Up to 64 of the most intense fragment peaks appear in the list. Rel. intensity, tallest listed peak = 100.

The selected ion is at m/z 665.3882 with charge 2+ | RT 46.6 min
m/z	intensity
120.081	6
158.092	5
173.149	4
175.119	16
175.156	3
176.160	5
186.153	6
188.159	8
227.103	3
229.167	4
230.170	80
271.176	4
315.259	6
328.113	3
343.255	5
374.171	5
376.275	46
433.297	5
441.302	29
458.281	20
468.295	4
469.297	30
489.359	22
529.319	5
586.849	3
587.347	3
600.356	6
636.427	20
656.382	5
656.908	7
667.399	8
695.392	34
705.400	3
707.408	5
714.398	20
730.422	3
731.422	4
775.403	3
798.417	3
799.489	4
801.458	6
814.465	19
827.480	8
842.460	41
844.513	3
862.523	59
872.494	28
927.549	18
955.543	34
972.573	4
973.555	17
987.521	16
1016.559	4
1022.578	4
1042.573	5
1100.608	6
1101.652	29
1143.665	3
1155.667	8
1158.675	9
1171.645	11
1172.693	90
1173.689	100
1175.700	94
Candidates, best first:
  [TMT6plex]-LDAAGGLQSLR 99%
Modifications: a TMT 6/10/11-plex tag on the N-terminus; Mass error: +0.3 ppm; Share of listed intensity explained: 28%; Bond coverage: 9 of 10; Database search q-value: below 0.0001
Fragment matches:
- 175.119: y1
- 730.422: y7
- 801.458: y8
- 872.494: y9
- 987.521: y10
- 343.255: b1
- 458.281: b2
- 529.319: b3
- 600.356: b4
- 714.398: b6
- 827.480: b7
- 955.543: b8
- 1042.573: b9
- 1155.667: b10
- 158.092: y1-NH3
- 271.176: y2-NH3
- 315.259: a1
- 799.489: a7
- 927.549: a8
- 656.382: p-H2O 2+
- 230.170: whole tag

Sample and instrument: Sampled organism(s): Mus musculus. The sample: strain: C57BL/6N; sex: male and female mixed in TMT set. Protease for the digest: trypsin. Instrument: Orbitrap Exploris 240, HCD.